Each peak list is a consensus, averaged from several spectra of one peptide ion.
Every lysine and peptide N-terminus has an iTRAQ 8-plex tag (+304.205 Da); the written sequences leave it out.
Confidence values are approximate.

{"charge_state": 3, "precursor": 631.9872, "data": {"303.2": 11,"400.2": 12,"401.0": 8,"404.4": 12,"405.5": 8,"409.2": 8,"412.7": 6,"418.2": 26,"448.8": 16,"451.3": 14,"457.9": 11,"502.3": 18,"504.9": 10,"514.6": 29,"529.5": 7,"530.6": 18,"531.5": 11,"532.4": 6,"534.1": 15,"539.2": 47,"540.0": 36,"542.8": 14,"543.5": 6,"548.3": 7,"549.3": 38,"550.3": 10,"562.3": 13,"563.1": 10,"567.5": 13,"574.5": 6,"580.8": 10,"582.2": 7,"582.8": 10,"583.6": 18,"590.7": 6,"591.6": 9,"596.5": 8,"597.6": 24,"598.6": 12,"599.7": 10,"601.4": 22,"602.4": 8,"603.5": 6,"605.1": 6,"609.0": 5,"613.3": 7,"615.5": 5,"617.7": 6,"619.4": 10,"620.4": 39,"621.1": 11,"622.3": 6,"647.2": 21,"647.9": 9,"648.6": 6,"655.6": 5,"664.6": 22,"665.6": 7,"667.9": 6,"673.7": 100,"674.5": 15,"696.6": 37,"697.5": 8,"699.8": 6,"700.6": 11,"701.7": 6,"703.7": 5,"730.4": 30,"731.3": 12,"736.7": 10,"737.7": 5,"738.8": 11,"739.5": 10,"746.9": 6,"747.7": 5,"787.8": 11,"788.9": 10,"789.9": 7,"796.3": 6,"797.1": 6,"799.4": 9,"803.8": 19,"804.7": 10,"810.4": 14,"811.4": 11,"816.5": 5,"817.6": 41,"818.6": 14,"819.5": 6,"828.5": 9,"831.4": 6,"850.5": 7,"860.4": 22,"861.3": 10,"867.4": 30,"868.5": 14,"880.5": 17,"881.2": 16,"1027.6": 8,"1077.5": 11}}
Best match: VYYSPLGNFMDQR
Estimated probability: 0.99
Theoretical neutral mass: 1892.9398 Da
Bonds covered: 9 of 12
Residues whose order the peaks leave open: P5-L6, N8-F9
Ion assignments: y2 = 303.2 | y3 = 418.2 | y4 = 549.3 | y6 = 810.4 | y7 = 867.4 | y9 = 1077.5 | y9^2+ = 539.2 | y10^2+ = 582.8 | b1 = 404.4 | b3 = 730.4 | b4 = 817.6 | b6 = 1027.6 | b6^2+ = 514.6 | b7^2+ = 542.8 | b9^2+ = 673.7 | b12^2+ = 860.4 | y3-H2O = 400.2 | b4-H2O = 799.4 | y11^2+ or b9-H2O^2+ = 664.6 | y4 isotope = 550.3 | b3 isotope = 731.3 | b4 isotope = 818.6 | y7 isotope = 868.5

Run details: Species sampled: Arabidopsis thaliana. Peptide fragmentation: CID. Fragment m/z values are accurate only to about 0.5.